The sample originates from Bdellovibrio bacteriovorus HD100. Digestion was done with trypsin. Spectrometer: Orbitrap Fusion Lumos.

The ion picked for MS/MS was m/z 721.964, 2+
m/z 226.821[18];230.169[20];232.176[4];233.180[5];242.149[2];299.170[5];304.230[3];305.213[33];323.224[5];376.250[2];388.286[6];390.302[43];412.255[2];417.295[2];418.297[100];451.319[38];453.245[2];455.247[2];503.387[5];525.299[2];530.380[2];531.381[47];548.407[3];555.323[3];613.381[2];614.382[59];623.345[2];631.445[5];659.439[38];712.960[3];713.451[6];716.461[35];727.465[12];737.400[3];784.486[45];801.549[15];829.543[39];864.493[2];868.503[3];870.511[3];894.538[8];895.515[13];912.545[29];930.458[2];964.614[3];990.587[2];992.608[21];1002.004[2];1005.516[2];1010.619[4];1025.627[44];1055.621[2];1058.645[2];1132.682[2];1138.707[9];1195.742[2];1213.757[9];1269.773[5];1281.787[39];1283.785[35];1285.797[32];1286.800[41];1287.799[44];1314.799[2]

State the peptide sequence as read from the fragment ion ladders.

Precursor (2+) at m/z 721.964: neutral mass 1441.913 Da.

y ions in order from the C-terminus, measured from water plus a proton (19.018):
y1 451.319: +432.301 = K(+304.21)
y2 614.382: +163.063 = Y
y3 727.465: +113.083 = L/I
y4 784.486: +57.021 = G
y5 912.545: +128.059 = Q
y6 1025.627: +113.082 = L/I
Subtract the last y ion from the whole peptide (MH+): 417.29 = L/I with the terminal +304.21

b ladder from the N-terminus, baseline proton = 1.007:
b1 418.297: +417.290 = L/I with the terminal +304.21
b2 531.381: +113.084 = L/I
b3 659.439: +128.058 = Q
b4 716.461: +57.022 = G
b5 829.543: +113.082 = L/I
b6 992.608: +163.065 = Y
Taking water and the last b ion from MH+ leaves 432.30 = K(+304.21)

The assignment is [+304.2071]-IIQGIYK[+304.2071], and calculation gives its mass as 1441.915 Da. The ladders do not distinguish L from I.

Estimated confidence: firm
Ion assignments:
242.149 → int(IQ)
299.170 → int(IQG)
305.213 → whole tag
390.302 → a1
412.255 → int(IQGI)
418.297 → b1
451.319 → y1
503.387 → a2
531.381 → b2
614.382 → y2
631.445 → a3
659.439 → b3
712.960 → precursor-H2O++
713.451 → precursor-NH3++
716.461 → b4
727.465 → y3
784.486 → y4
801.549 → a5
829.543 → b5
895.515 → y5-NH3
912.545 → y5
964.614 → a6
992.608 → b6
1025.627 → y6